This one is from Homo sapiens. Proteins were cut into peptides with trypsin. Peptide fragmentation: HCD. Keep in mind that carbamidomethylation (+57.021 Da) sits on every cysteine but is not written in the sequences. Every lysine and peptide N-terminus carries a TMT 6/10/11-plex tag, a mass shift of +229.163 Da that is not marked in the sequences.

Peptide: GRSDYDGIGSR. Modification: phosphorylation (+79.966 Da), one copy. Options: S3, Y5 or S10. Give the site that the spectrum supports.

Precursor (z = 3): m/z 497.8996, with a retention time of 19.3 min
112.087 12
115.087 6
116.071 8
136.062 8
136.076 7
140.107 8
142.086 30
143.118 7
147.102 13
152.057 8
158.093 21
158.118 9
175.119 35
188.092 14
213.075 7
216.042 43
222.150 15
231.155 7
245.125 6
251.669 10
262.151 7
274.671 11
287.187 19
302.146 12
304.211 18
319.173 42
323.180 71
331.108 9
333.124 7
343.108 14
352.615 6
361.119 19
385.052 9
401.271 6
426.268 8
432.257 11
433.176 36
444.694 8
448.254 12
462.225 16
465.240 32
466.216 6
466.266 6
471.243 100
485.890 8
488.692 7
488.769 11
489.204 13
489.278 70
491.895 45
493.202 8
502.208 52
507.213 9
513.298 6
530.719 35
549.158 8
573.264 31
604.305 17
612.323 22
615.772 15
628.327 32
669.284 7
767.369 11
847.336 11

The site of modification is Y5; the peptide is GRSDY[Phospho]DGIGSR. The signal assigned to b_4++ at 323.180 and y_7+ at 847.336 is compatible with Y5 and not with S3. It is Y5, and not S10, that fits y_3+ at 319.173, y_5+ at 489.278 and b_6++ at 502.208.

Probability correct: 0.99
Peak annotations: {"b_4++": 323.180, "y_5+": 489.278, "b_6++": 502.208, "precursor-H2O+++": 491.895, "imm. Y(ph)": 216.042, "y_3+": 319.173, "y_1+": 175.119, "b_7++": 530.719, "precursor-H3PO4+++": 465.240, "b_4-NH3+": 628.327, "y_1-NH3+": 158.093, "y_6+": 604.305, "b_2++": 222.150, "b_9++": 615.772, "imm. R-NH3": 112.087, "y_3-NH3+": 302.146, "y_7+": 847.336, "y_4+": 432.257, "b_5++": 444.694, "b_2-NH3+": 426.268, "b_6-H2O++": 493.202, "y_2+": 262.151, "imm. Y": 136.076, "y_2-NH3+": 245.125, "b_3-NH3+": 513.298}